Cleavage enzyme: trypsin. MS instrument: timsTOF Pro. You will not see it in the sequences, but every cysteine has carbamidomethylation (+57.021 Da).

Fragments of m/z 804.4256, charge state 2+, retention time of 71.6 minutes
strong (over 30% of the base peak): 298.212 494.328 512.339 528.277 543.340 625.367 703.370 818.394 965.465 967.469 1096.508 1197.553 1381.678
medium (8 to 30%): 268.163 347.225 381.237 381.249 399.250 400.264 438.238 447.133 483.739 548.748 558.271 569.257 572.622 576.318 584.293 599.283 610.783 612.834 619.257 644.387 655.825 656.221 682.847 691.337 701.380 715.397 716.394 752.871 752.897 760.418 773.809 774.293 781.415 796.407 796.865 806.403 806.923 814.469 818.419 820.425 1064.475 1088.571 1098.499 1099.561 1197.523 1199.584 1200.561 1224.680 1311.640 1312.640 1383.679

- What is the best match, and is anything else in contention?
  LIALTMFDCPVSLK [99%]

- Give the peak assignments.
  298.21 (b3), 347.23 (y3), 494.33 (b5-H2O), 512.34 (b5), 543.34 (y5), 548.75 (y9^2), 599.28 (y10^2), 625.37 (b6-H2O), 655.83 (y11^2), 691.34 (y12^2), 703.37 (y6), 818.42 (y7), 965.47 (y8), 1096.51 (y9), 1197.55 (y10), 1381.68 (y12)

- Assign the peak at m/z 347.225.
  m/z 347.225: y3, the last 3 residues (SLK), charge 1+.